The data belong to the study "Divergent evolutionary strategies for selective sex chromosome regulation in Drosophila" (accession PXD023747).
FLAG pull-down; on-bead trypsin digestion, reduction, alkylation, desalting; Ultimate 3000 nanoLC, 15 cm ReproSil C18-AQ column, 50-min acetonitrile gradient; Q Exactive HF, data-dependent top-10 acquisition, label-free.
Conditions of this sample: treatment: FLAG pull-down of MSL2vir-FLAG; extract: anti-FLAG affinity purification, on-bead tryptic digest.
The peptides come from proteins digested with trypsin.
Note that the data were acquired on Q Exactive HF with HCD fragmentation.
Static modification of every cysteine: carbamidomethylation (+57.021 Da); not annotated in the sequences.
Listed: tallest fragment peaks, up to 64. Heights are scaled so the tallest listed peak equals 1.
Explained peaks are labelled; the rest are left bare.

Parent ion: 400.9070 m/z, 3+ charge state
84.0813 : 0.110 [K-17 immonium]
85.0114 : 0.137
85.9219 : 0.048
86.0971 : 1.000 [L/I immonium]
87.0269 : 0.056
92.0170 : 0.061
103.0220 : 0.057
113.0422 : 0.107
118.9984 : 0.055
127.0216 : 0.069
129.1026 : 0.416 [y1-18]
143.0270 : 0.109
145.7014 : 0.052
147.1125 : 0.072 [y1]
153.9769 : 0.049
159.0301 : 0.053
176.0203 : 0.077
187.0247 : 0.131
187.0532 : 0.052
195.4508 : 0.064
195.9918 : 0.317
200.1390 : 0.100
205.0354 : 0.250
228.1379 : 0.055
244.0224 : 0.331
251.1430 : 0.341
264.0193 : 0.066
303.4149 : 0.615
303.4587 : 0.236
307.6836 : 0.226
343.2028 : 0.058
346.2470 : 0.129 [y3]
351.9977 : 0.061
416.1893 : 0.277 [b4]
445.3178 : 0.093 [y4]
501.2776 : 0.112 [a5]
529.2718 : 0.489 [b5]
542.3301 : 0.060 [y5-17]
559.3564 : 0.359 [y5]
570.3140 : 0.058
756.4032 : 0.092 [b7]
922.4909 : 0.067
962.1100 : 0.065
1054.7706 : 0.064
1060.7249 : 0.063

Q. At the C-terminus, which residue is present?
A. K, that is, lysine.

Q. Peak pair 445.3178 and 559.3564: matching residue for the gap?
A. Subtraction gives 114.0386, which matches the residue mass of asparagine (N) (114.0429).

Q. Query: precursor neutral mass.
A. The m/z less the proton mass (1.00728), all multiplied by 3, is 1199.699 Da.

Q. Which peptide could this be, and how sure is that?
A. SGRDLINVAKK
Confidence: confident, 99%
Also possible: none in contention

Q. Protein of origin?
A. rRNA 2'-O-methyltransferase fibrillarin (Dvir\GJ21690, B4LL69), residues 212 to 222.

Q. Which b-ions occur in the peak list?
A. b4, b5 and b7.

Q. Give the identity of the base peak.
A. For m/z 86.0971, the assignment is L/I immonium: the immonium ion of leucine or isoleucine.

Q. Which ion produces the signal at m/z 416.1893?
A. At m/z 416.1893: b4, corresponding to the first 4 residues (SGRD), charge 1+.